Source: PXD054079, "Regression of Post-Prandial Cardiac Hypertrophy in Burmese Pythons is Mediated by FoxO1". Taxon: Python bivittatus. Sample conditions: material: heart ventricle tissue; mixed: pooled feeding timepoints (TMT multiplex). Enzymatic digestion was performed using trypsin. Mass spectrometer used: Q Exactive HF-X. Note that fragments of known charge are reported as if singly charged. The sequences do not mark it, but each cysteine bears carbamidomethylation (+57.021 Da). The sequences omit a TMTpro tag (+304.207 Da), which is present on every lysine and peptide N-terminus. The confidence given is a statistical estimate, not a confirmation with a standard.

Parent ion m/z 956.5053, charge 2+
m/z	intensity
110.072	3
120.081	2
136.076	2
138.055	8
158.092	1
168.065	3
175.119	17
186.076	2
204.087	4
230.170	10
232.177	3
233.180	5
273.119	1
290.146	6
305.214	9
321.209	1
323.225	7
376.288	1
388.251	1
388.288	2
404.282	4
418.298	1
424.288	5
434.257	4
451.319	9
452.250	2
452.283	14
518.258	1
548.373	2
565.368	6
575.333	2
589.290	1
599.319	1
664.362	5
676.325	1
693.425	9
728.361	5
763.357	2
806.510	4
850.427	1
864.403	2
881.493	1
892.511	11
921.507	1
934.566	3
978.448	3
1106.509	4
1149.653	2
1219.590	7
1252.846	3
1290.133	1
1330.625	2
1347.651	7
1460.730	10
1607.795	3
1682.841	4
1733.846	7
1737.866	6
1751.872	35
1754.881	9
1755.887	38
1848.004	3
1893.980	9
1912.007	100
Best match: FLQLQNTSSAVEDR (confident)
Elemental formula: C76[13C]7H135N21[15N]2O28
Share of listed intensity explained: 50%
Bonds covered: 12 of 13
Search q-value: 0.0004
Protein: CUGBP Elav-like family member 2 isoform X1 (CELF2, A0A9F5IM27)
Residues: 20-33
Protein's organism: Python bivittatus
Order not shown by the fragments: V11-E12
Fragment assignments:
y(1) 175.12
y(2) 290.15
y(4) 518.26
y(5) 589.29
y(6) 676.33
y(7) 763.36
y(8) 864.40
y(9) 978.45
y(10) 1106.51
y(11) 1219.59
y(12) 1347.65
y(13) 1460.73
b(1) 452.28
b(2) 565.37
b(3) 693.43
b(4) 806.51
b(5) 934.57
b(7) 1149.65
y(1)-NH3 158.09
y(2)-NH3 273.12
y(12)-NH3 1330.63
a(1) 424.29
p 1912.01
Imm-F 120.08
whole tag 305.21